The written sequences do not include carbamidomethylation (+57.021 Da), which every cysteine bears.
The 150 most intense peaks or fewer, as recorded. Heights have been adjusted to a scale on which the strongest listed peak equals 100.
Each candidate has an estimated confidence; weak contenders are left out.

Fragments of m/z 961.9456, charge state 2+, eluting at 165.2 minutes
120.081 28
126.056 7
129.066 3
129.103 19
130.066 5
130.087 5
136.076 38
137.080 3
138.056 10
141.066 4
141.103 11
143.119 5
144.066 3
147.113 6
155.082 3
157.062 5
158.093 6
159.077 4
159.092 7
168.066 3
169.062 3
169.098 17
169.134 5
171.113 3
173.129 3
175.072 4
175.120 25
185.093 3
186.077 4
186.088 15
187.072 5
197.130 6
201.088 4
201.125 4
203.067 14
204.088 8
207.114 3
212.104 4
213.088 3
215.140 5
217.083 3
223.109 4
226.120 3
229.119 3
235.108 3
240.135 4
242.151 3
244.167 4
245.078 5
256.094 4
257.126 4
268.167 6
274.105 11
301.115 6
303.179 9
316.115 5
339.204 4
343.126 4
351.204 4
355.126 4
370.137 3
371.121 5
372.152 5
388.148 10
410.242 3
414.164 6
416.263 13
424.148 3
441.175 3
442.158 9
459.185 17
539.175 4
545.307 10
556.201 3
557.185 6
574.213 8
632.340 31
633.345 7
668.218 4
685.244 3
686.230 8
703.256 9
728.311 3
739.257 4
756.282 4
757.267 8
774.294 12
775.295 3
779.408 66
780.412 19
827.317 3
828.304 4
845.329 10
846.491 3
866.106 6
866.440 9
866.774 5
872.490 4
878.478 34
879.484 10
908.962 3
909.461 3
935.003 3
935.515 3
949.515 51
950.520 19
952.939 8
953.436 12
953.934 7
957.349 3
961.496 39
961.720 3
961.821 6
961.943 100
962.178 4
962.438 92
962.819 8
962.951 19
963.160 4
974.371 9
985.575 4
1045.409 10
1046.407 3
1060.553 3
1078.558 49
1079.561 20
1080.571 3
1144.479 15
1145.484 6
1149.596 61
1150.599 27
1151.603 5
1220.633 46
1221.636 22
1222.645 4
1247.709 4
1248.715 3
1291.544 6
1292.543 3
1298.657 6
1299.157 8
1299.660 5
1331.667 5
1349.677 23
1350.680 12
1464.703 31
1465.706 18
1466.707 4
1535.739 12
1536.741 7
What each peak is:
y1 175.120
y2 303.179
y3 416.263
y4 545.307
y5 632.340
y6 779.408
y7 878.478
y8 949.515
y9 1078.558
y10 1149.596
y11 1220.633
y12 1349.677
y13 1464.703
y14 1535.739
b2 203.067
b3 274.105
b4 388.148
b5 459.185
b6 574.213
b7 703.256
b8 774.294
b9 845.329
b10 974.371
b11 1045.409
b12 1144.479
b13 1291.544
y1-NH3 158.093
y9-H2O 1060.553
y12-H2O 1331.667
b3-H2O 256.094
b4-H2O 370.137
b4-NH3 371.121
b5-H2O 441.175
b5-NH3 442.158
b6-H2O 556.201
b6-NH3 557.185
b7-H2O 685.244
b7-NH3 686.230
b8-H2O 756.282
b8-NH3 757.267
b9-H2O 827.317
b9-NH3 828.304
b10-NH3 957.349
a2 175.072
p-H2O(2+) 952.939
p-NH3(2+) 953.436
p(2+) 961.943
internal AV-CO 143.119
internal DA-CO 159.077
internal AV 171.113
internal AN 186.088
internal DA 187.072
internal EA 201.088
internal FS-CO 207.114
internal SE 217.083
internal FS 235.108
internal LQ 242.151
internal DE 245.078
internal ANA 257.126
internal DAN 301.115
internal ADE 316.115
internal DANA 372.152
imm F 120.081
y5 iso1 633.345
b8 iso1 775.295
y6 iso1 780.412
y7 iso1 879.484
y8 iso1 950.520
p-NH3(2+) iso1 953.934
p(2+) iso1 962.438
b11 iso1 1046.407
y9 iso1 1079.561
y9 iso2 1080.571
b12 iso1 1145.484
y10 iso1 1150.599
y10 iso2 1151.603
y11 iso1 1221.636
y11 iso2 1222.645
b13 iso1 1292.543
y12 iso1 1350.680
y13 iso1 1465.706
y13 iso2 1466.707
y14 iso1 1536.741
Likeliest peptide: SDANADEAAEAVFSELQR 99%
Modifications: none | Formula: C79H123N23O33 | Monoisotopic mass: 1921.8654 Da | Precursor mass error: +5.9 ppm | Order not shown by the fragments: S1-D2

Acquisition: The sample analysed here came from Bombyx mori. Sample conditions: extract: HILIC glycopeptide enrichment, trypsin in-solution digest. The proteins underwent trypsin digestion. Setup: Q Exactive HF, HCD.